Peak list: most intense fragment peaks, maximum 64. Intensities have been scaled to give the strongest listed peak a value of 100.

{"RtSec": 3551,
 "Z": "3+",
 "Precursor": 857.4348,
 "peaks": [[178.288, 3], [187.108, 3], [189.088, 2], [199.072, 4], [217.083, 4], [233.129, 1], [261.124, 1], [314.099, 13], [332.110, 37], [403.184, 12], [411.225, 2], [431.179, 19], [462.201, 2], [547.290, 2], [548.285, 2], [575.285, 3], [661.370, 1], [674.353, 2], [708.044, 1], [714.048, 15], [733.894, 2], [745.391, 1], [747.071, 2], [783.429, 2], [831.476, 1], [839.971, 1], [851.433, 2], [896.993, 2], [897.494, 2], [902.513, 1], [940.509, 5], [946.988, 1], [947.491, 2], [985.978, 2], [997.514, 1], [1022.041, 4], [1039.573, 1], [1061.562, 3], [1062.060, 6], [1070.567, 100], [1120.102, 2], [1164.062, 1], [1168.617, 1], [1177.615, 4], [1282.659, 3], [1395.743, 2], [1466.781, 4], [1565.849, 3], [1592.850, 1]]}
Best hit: DTDVPYSNIVALNEHAAVLHYTK
Conf.: high, 99%
Modifications: none; Molecular formula: C115H176N30O37; Calculated mass: 2569.2813 Da; Share of listed intensity explained: 89%; Protein match: Xaa-Pro dipeptidase (pepQ, Q8X8I1); Location: 209-231; Taxon: Escherichia coli
What each peak is:
m/z 1070.567: y_19(2+)
m/z 332.110: b_3
m/z 431.179: b_4
m/z 314.099: b_3-18
m/z 403.184: a_4
m/z 1062.060: y_19-17(2+)
m/z 940.509: y_17(2+)
m/z 1466.781: y_13
m/z 217.083: b_2
m/z 199.072: b_2-18
m/z 1177.615: y_21(2+)
m/z 1022.041: y_18(2+)
m/z 1282.659: y_11
m/z 575.285: internal PYSNI
m/z 1061.562: y_19-18(2+)
m/z 1565.849: y_14
m/z 1395.743: y_12
m/z 783.429: y_14(2+)
m/z 462.201: internal PYSN
m/z 897.494: y_16(2+) M+1
m/z 189.088: a_2
m/z 1120.102: y_20(2+)
m/z 747.071: y_20(3+)
m/z 733.894: y_13(2+)
m/z 411.225: y_3
m/z 674.353: internal PYSNIV
m/z 896.993: y_16(2+)
m/z 548.285: y_4
m/z 851.433: p-18(3+)
m/z 902.513: y_8
m/z 1039.573: y_9
m/z 233.129: internal PY-28
m/z 661.370: y_5
m/z 831.476: y_7
m/z 261.124: internal PY
m/z 1168.617: y_10
m/z 839.971: y_15(2+)

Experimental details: The sample material stems from Escherichia coli. Conditions of this sample: fraction: peptide SEC fraction 8. Cleaved with trypsin. Acquisition: HCD on Orbitrap Fusion Lumos.